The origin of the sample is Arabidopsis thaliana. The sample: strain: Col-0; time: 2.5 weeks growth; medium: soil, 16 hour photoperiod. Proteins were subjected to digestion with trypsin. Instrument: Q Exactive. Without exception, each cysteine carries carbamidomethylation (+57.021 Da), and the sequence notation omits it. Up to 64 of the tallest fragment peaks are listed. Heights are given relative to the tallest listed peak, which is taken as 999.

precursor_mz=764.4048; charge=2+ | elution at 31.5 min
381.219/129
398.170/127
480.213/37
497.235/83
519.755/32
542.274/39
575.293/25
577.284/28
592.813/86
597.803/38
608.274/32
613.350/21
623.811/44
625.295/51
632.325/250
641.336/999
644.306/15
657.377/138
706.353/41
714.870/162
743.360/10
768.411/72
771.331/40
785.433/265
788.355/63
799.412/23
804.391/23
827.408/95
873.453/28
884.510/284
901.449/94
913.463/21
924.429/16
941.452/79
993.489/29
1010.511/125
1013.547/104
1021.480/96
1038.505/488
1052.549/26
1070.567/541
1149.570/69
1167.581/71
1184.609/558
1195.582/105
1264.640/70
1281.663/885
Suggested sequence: VFPNGEVQYLHPK
Confidence: almost certain, 99%
Chemical formula: C72H106N18O19; Monoisotopic mass: 1526.7882 Da; Precursor mass error: +4.5 ppm; Intensity explained: 73%; Cleavages seen: 8 of 12; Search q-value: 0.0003; Observed mass: 1526.795 Da; Residues the ladder does not order: Y9-K13
Matched peaks: 398.170 int(PNGE), 497.235 int(PNGEV), 542.274 int(QYLH), 592.813 y10²⁺, 625.295 int(PNGEVQ), 632.325 y11-H2O²⁺, 641.336 y11²⁺, 644.306 b6, 657.377 y5, 706.353 y12-NH3²⁺, 714.870 y12²⁺, 768.411 y6-NH3, 785.433 y6, 884.510 y7, 1013.547 y8, 1052.549 y9-H2O, 1070.567 y9, 1167.581 y10-NH3, 1184.609 y10, 1264.640 y11-NH3, 1281.663 y11